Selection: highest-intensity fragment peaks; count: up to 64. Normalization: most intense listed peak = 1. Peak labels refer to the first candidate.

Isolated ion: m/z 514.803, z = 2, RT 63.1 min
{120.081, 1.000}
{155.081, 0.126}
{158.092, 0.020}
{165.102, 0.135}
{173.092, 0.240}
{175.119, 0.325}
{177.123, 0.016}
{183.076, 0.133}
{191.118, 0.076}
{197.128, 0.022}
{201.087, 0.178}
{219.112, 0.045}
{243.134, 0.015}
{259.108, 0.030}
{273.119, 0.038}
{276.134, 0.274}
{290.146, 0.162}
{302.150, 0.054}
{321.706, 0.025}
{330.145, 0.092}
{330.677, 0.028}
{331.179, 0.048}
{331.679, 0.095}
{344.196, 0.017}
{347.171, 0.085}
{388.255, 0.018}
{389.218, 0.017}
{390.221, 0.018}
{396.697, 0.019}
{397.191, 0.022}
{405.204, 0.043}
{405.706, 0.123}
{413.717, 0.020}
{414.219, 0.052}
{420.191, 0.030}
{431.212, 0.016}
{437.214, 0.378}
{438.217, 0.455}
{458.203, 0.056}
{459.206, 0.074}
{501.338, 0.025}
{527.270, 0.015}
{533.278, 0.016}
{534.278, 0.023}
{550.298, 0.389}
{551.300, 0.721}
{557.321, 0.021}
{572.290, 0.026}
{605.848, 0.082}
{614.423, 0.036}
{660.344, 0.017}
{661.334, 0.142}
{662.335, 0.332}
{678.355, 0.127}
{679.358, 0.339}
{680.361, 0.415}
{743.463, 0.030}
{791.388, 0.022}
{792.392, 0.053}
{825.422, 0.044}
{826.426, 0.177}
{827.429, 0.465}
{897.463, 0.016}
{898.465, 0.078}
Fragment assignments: y3 388.26, y4 501.34, y5 614.42, y6 743.46
Proposed sequence: GDLEILLQK, tentative, 55%

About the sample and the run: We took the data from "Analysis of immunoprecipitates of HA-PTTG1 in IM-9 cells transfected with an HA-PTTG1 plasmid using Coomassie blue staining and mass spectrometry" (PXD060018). Taxonomy: Homo sapiens. Sample conditions: strain: IM-9; material: cells; genotype: overexpression of HA-PTTG1; treatment: anti-HA immunoprecipitation (bait HA-PTTG1); extract: anti-HA agarose immunoprecipitate, SDS-PAGE gel bands. Protein cleavage by trypsin. Fragmentation: HCD; instrument: LTQ Orbitrap.